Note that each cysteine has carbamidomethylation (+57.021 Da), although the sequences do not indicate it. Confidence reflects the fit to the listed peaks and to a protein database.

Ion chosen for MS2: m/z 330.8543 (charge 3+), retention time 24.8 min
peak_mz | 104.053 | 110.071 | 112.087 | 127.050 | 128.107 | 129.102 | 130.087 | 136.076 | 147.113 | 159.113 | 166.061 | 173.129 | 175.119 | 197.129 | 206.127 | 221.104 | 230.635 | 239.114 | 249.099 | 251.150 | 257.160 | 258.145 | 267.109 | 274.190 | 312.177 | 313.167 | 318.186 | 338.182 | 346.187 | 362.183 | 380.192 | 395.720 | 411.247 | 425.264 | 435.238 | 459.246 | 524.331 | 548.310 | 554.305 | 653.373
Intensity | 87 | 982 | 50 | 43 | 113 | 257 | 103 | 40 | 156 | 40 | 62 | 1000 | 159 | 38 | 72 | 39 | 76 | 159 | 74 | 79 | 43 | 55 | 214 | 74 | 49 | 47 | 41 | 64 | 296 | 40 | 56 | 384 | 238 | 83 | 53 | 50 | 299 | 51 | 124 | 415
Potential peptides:
1. SIHEIHRV (confidence 99%)
Formula: C43H71N15O12
Mass error: +0.4 ppm
Matched intensity: 68%
Backbone bonds with an ion: 5 of 7
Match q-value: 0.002
Protein: Uncharacterized protein (A0A8R2GBH3)
Organism: Bombyx mori
Cleavage: one end was not made by the enzyme
Order not shown by the fragments: S1-I2, R7-V8
Peak identities: 110.071 is immonium H; 112.087 is immonium R-NH3; 173.129 is a2; 206.127 is y3 2+; 239.114 is internal HE-CO; 249.099 is internal HE-H2O; 251.150 is internal IH; 257.160 is y2-NH3; 267.109 is internal HE; 274.190 is y2; 318.186 is y5-H2O 2+; 338.182 is b3; 362.183 is internal IHE-H2O; 380.192 is internal IHE; 395.720 is y6 2+; 411.247 is y3; 524.331 is y4; 653.373 is y5

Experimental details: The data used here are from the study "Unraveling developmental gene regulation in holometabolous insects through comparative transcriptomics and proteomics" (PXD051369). Sampled organism(s): Bombyx mori. Sample conditions: material: whole animal; time: egg, freshly laid (white); stage: egg. Protein digestion was performed with trypsin. The peptide ions were fragmented by HCD; the mass spectrometer was Orbitrap Exploris 480.